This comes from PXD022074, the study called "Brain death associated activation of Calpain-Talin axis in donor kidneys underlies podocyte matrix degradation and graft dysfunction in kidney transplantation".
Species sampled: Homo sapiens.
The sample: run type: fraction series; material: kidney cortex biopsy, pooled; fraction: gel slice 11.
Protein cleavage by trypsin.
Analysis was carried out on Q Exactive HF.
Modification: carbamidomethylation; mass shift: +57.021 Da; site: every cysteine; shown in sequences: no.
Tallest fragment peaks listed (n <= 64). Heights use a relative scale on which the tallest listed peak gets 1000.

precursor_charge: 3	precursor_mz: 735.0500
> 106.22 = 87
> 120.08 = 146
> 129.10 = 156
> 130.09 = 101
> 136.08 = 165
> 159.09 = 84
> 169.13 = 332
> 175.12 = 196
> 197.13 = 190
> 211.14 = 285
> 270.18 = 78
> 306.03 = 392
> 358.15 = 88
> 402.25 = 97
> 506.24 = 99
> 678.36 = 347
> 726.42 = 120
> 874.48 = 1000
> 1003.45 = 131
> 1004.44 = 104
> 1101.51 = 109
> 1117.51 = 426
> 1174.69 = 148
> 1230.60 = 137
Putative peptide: IPRDVYEDELVPVFEAVGR
Conf.: 0.90
Mods: none
Formula: C100H155N25O31
Monoisotopic mass: 2202.1321 Da
Explained intensity: 66%
Bonds covered: 7 of 18
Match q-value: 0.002
Organism: Homo sapiens
Order not fixed by the main ion series: I1-P2, R3-E9, P12-V13, F14-E15, A16-G18
Ion assignments:
- 175.12: y1+
- 402.25: y4+
- 678.36: y6+
- 874.48: y8+
- 211.14: b2+
- 1117.51: b9+
- 1230.60: b10+
- 169.13: VP-CO internal
- 197.13: VP internal
- 120.08: imm F
- 136.08: imm Y